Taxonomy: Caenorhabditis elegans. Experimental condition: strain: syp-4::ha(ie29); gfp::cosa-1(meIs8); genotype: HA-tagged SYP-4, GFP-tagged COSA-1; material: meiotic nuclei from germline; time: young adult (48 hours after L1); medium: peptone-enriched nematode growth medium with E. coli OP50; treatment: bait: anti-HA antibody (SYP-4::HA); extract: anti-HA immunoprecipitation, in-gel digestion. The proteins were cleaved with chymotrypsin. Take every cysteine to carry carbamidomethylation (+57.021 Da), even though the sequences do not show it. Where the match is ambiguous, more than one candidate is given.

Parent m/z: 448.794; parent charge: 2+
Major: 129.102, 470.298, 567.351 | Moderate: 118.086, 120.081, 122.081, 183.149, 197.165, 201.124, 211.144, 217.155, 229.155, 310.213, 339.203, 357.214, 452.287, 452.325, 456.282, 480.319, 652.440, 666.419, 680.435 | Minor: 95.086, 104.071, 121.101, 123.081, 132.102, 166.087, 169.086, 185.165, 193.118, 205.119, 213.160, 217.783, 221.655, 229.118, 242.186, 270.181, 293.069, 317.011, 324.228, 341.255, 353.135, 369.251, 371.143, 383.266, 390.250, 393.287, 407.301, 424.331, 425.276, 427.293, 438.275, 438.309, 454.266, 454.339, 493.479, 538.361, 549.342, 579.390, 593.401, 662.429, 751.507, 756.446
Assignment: DLKIPIVV
How sure: 99%
Other possibilities: none
Molecular formula: C43H77N9O11; Monoisotopic mass: 895.5743 Da; Matched intensity: 57%; Source protein: Succinate--CoA ligase [ADP-forming] subunit beta, mitochondrial (suca-1, P53588); Protein positions: 371-378; Protein's organism: Caenorhabditis elegans; Observed mass: 895.573 Da; Order not fixed by the main ion series: D1-L2
Fragment ions:
y1: 118.086
internal IP-CO: 183.149
internal IV-CO: 185.165
a2: 201.124
internal IP: 211.144
internal IV: 213.160
y2: 217.155
b2: 229.118
internal LK: 242.186
internal PIV: 310.213
internal IPI: 324.228
b3-H2O: 339.203
b3: 357.214
y4: 427.293
b4-H2O: 452.287
internal LKIP: 452.325
b4: 470.298
b5-H2O: 549.342
b5: 567.351
a6: 652.440
b6-H2O: 662.429
b6: 680.435